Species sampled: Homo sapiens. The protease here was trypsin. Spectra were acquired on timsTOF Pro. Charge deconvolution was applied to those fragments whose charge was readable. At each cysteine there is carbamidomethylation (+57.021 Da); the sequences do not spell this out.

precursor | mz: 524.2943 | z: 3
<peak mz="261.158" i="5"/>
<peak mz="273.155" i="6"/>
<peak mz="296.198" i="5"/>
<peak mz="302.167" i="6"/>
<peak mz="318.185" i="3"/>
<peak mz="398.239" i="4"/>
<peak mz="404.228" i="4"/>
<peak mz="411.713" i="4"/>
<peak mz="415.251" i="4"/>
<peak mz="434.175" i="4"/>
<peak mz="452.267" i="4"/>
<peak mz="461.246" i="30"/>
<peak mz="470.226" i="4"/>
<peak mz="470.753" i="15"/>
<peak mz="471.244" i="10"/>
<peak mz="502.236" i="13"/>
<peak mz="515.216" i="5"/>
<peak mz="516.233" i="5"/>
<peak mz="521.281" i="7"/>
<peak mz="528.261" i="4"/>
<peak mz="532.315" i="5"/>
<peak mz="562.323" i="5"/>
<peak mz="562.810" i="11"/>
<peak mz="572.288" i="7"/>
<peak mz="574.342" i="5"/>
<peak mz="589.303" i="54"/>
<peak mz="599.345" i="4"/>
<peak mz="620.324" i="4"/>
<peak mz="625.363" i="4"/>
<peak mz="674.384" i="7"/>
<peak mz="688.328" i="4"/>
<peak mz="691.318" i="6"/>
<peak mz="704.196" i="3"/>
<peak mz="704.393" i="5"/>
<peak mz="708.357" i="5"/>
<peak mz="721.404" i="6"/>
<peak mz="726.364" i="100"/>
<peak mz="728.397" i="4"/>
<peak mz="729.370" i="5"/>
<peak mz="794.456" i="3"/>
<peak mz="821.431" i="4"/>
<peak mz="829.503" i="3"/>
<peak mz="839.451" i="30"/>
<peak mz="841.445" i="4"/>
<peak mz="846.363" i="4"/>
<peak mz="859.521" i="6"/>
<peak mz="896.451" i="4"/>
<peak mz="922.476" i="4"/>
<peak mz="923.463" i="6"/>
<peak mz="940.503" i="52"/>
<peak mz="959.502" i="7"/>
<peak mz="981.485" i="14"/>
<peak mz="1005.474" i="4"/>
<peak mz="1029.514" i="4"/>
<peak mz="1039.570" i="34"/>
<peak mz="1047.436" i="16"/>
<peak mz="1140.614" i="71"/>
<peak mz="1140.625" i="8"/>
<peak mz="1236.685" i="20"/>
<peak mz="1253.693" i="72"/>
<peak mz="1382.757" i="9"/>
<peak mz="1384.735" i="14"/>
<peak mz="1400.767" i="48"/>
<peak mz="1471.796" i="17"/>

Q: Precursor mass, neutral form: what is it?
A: That works out to 1569.861 Da: (m/z − 1.00728) × 3.

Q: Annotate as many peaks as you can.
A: {"y4": 404.228, "y5": 461.246, "y6": 589.303, "y7": 726.364, "y8": 839.451, "y9": 940.503, "y9^2": 470.753, "y10": 1039.570, "y11": 1140.614, "y12": 1253.693, "y13": 1400.767, "y14": 1471.796, "b3": 318.185, "b5": 532.315, "y6-NH3": 572.288, "y7-H2O": 708.357, "y8-H2O": 821.431, "y8-NH3^2": 411.713, "y9-H2O": 922.476, "y9-NH3": 923.463, "y12-NH3": 1236.685, "y13-H2O": 1382.757, "int FL": 261.158}

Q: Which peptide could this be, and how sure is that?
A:
- VAFLTVTLHQGGATR (99%)